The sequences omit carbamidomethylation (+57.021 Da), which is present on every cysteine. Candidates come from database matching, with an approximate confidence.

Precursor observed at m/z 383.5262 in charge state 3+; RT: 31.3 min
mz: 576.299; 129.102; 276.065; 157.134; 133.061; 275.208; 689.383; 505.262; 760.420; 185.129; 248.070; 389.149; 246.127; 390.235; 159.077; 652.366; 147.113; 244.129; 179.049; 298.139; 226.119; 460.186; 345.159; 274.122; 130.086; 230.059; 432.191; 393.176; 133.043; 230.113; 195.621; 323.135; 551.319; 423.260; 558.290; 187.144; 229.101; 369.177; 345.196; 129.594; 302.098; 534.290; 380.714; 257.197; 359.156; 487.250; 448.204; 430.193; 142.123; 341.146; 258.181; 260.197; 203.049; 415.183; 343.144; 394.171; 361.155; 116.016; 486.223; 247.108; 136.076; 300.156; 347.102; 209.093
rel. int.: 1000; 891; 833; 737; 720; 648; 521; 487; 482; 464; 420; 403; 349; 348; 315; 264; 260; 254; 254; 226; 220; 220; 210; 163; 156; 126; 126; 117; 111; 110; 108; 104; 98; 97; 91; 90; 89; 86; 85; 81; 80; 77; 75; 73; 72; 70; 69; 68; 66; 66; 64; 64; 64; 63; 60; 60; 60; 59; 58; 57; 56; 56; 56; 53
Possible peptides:
1. N(+0.98)CLALADDKK	near certain
Mass error: +2.1 ppm; Protein's organism: Homo sapiens; Measured neutral mass: 1147.557 Da; Order not fixed by the main ion series: N1-C2
Peaks accounted for: 129.102 y1-H2O | 129.594 y2-NH3²⁺ | 130.086 y1-NH3 | 133.043 imm(C(cam)) | 147.113 y1 | 157.134 int. LA-CO | 185.129 int. LA | 195.621 y3²⁺ | 244.129 y4-H2O²⁺ | 246.127 int. CL-CO | 248.070 a2 | 257.197 y2-H2O | 258.181 y2-NH3 | 274.122 int. CL | 275.208 y2 | 276.065 b2 | 300.156 int. LAD | 302.098 int. ADD | 345.159 int. CLA | 345.196 y6²⁺ | 359.156 int. DDK | 361.155 a3 | 380.714 y7²⁺ | 389.149 b3 | 390.235 y3 | 415.183 int. LADD | 430.193 int. ADDK | 432.191 a4 | 460.186 b4 | 487.250 y4-H2O | 505.262 y4 | 558.290 y5-H2O | 576.299 y5 | 689.383 y6 | 760.420 y7

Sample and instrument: Material from Homo sapiens was analysed. Recorded for this sample: clinical group: histologically normal; time: adult; material: retina; extract: basic reversed-phase peptide fractionation; method: basic reversed-phase fractionation, LTQ Orbitrap Elite; fraction: 16. Proteolysis was carried out with trypsin. Acquired with HCD fragmentation.